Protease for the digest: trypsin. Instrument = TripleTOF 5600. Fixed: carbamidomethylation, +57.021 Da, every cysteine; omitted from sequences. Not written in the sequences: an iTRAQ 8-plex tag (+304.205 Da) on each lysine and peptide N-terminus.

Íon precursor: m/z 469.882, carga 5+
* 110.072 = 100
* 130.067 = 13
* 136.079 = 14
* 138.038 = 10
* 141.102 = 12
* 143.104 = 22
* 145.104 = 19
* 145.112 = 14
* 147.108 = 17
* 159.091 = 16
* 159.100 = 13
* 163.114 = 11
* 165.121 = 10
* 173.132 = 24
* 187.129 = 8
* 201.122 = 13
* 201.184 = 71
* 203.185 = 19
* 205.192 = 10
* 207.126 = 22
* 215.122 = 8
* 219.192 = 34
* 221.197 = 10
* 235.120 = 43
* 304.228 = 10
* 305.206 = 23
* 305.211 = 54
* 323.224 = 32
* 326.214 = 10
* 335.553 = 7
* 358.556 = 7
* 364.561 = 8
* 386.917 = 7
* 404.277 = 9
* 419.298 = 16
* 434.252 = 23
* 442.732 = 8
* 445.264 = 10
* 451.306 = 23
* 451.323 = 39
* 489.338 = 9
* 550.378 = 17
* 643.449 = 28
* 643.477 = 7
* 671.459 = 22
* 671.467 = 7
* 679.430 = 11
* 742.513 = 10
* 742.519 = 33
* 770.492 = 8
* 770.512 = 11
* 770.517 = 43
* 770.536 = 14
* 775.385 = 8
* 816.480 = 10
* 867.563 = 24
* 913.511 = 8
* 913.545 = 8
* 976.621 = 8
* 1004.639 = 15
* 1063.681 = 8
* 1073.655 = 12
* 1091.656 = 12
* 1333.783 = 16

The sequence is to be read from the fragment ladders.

With a charge of 5+, the precursor at m/z 469.882 amounts to 2344.374 Da as a neutral molecule.

y-ion series, C-terminus onward, starting at 19.018 (water plus a proton):
y1 451.323: +432.305 = K(+304.21)
y2 550.378: +99.055 = V
y3 679.430: +129.052 = E
y4 816.480: +137.050 = H
y5 913.545: +97.065 = P
Between the last y ion and the whole peptide (MH+): 1431.84 = residues left unassigned

b-ion series, N-terminus onward, starting at 1.007 (a proton):
b ion 671.459: +670.452 = residues left unassigned
b ion 770.517: +99.058 = V
b ion 867.563: +97.046 = P
b ion 1004.639: +137.076 = H
b ion 1091.656: +87.017 = S
b ion 1333.783: +242.127 = maybe E + L/I; order not shown

Across the two ladders, b 1333.783 to the complement of y 913.545: 99.06 = V

These singly charged ions give only part of the sequence: <gap 670.452>VPHS<gap 242.127>VPHEVK.

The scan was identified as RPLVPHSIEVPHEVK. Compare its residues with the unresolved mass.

670.452 Da is (itraq8)-RPL, whose residues add up to 670.443.
242.127 Da is IE, whose residues add up to 242.127.
Whole peptide: calculated 2344.384 Da, measured 2344.374.

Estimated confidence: 0.99
Peaks accounted for: imm(H) 110.072, whole tag 305.211, b6(3+) 335.553, b7(3+) 364.561, b9(3+) 445.264, y1 451.323, y2 550.378, a3 643.449, b3 671.459, y3 679.430, a4 742.519, b4 770.517, y4 816.480, b5 867.563, y5 913.545, b6 1004.639, b7-18 1073.655, b7 1091.656, b9 1333.783